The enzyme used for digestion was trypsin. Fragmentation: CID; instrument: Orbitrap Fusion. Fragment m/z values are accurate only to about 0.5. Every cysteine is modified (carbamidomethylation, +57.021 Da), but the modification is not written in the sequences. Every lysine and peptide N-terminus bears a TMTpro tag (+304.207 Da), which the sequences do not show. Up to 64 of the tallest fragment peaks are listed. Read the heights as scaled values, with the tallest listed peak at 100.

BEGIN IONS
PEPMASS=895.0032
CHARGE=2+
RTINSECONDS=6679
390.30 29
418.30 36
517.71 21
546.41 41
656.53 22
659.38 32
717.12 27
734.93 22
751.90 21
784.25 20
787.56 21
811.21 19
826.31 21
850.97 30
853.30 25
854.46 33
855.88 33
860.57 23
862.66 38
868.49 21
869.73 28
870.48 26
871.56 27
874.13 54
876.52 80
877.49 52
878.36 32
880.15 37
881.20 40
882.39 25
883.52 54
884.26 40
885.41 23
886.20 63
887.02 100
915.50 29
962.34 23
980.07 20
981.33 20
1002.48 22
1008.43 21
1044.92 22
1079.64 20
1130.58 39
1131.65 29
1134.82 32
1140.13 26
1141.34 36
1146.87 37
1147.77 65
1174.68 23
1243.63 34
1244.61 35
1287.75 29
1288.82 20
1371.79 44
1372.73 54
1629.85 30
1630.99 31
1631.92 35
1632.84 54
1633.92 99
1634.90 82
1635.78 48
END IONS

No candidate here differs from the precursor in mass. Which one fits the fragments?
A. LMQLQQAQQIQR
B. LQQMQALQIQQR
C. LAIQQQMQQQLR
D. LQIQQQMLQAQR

D, which is LQIQQQMLQAQR. Per candidate, the matched b and y ions number 3 for A, 4 for B, 2 for C and 12 for D.

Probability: 0.99
Marked peaks: 390.30 is a1+, 418.30 is b1+, 546.41 is b2+, 659.38 is b3+, 787.56 is b4+, 886.20 is p-H2O++, 915.50 is b5+, 1002.48 is y8+, 1130.58 is y9+, 1131.65 is y9+ iso1, 1174.68 is b7+, 1243.63 is y10+, 1287.75 is b8+, 1288.82 is b8+ iso1, 1371.79 is y11+